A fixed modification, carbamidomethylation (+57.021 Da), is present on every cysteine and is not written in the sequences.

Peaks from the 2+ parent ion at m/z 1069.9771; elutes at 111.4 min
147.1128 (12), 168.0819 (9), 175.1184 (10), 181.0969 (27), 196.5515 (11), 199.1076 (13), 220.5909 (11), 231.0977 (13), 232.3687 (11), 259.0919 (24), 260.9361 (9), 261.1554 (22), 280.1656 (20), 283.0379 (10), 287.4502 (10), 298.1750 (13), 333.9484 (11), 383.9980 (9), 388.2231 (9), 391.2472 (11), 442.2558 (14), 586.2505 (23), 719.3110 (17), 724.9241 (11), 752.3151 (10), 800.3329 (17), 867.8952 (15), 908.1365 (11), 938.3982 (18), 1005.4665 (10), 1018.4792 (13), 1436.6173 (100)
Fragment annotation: y1 +K 147.1128 | y2 +N 261.1554 | y6 752.3151 | y7 +W 938.3982 | y11 1436.6173 | b2 +EE 259.0919 | b5-H2O 586.2505 | a2 231.0977 | internal PT-H2O 181.0969 | internal PT 199.1076 | internal PTV-H2O 280.1656 | internal PTV 298.1750 | internal PYTHWD 800.3329
Candidates, best first:
#1 EEFPTVPYTHWDFNDNK	90%
Mods: none | Molecular formula: C99H131N23O31 | Monoisotopic mass: 2137.9381 Da | Mass error: +0.7 ppm | Matched intensity: 60% | Cleavages seen: 6 of 16 | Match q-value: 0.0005 | Precursor neutral mass: 2137.940 Da

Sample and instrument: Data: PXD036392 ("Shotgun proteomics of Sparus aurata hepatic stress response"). The sample material stems from Sparus aurata. Experimental condition: material: liver; trial: overcrowding; time: 54 days. The digestion used trypsin. Instrument used: Q Exactive.